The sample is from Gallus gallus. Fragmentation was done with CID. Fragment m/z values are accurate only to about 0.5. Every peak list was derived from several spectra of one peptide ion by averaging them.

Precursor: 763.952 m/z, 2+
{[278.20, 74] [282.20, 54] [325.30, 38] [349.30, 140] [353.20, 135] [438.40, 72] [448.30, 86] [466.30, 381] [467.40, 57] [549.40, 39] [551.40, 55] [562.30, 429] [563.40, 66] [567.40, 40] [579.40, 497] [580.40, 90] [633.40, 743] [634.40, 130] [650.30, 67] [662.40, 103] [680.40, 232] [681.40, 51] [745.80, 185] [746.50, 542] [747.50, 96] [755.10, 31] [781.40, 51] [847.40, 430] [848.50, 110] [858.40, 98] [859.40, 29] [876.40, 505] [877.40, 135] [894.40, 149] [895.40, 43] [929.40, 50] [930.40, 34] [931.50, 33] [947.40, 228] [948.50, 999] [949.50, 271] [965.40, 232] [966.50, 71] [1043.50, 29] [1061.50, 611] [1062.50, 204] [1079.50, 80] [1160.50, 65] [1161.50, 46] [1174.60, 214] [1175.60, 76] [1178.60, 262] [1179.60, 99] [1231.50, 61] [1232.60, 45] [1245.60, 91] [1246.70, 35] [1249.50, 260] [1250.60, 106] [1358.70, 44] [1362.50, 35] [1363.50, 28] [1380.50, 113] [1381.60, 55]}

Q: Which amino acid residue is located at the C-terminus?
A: K, that is, lysine.

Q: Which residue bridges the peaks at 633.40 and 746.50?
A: They sit 113.10 apart, and that matches leucine or isoleucine (L/I) (residue mass 113.08).

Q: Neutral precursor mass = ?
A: 1525.889 Da, obtained as 2 × (m/z − 1.00728).

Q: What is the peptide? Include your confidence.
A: PALALITTIANVAMK (prob. 99%)

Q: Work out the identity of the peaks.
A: y2 278.20; y3 349.30; y5 562.30; y6 633.40; y7 746.50; y8 847.40; y9 948.50; y10 1061.50; y11 1174.60; y12 1245.60; y13 1358.70; b3 282.20; b4 353.20; b5 466.30; b6 579.40; b7 680.40; b8 781.40; b9 894.40; b10 965.40; b11 1079.50; b12 1178.60; b13 1249.50; y10-H2O 1043.50; b7-H2O 662.40; b9-H2O 876.40; b10-H2O 947.40; a4 325.30; a5 438.40; a6 551.40; y4 or b5-H2O 448.30; parent-H2O(2+) 755.10; b5 iso1 467.40; y5 iso1 563.40; b6 iso1 580.40; y6 iso1 634.40; b7 iso1 681.40; y7 iso1 747.50; y8 iso1 848.50; b9-H2O iso1 877.40; b9 iso1 895.40; y9 iso1 949.50; b10 iso1 966.50; y10 iso1 1062.50; y11 iso1 1175.60; b12 iso1 1179.60; y12 iso1 1246.70; b13 iso1 1250.60

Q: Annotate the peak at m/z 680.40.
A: mz=680.40; ion=b7; description=the first 7 residues (PALALIT), charge 1+

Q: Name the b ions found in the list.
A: b3, b4, b5, b6, b7, b8, b9, b10, b11, b12 and b13.

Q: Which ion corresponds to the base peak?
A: The ion y9 gives the peak at m/z 948.50; it corresponds to the last 9 residues (TTIANVAMK), charge 1+.

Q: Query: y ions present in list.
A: y2, y3, y5, y6, y7, y8, y9, y10, y11, y12 and y13.